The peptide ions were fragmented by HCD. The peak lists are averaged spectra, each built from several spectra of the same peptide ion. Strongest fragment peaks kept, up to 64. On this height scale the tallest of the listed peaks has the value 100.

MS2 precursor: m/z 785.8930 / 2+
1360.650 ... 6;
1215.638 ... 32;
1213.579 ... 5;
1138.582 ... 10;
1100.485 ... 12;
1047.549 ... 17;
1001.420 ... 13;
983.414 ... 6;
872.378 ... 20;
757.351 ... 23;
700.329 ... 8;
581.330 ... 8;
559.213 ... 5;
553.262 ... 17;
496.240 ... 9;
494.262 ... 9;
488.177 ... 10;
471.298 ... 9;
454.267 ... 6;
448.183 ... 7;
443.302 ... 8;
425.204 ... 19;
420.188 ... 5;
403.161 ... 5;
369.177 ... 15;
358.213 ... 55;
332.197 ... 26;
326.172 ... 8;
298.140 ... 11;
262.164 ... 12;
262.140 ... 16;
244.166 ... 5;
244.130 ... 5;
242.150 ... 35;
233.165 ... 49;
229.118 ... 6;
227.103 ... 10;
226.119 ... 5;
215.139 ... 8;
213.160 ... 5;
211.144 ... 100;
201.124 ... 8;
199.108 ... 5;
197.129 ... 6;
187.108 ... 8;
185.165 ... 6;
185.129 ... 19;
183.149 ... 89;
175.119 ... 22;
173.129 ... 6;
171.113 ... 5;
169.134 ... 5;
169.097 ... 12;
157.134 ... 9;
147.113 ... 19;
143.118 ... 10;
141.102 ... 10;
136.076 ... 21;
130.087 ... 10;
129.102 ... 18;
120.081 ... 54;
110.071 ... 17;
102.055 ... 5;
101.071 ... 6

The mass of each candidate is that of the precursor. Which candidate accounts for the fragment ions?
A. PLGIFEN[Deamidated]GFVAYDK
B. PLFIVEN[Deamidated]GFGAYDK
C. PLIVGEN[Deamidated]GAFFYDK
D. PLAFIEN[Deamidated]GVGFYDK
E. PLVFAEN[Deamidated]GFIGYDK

Candidate B: PLFIVEN[Deamidated]GFGAYDK.

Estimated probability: 0.99
Fragment annotation: 211.144 b(2), 183.149 a(2), 358.213 b(3), 120.081 immonium F, 757.351 y(7), 136.076 immonium Y, 872.378 y(8), 425.204 y(3), 147.113 y(1), 129.102 y(1)-18, 553.262 y(5), 262.140 y(2), 1001.420 y(9), 1100.485 y(10), 130.087 y(1)-17, 471.298 b(4), 496.240 y(4), 443.302 a(4), 201.124 int. VE-28, 700.329 y(6), 983.414 y(9)-18, 1360.650 y(12), 185.165 int. IV-28, 229.118 int. VE, 1213.579 y(11), 102.055 immonium E, 244.130 y(2)-18, 213.160 int. IV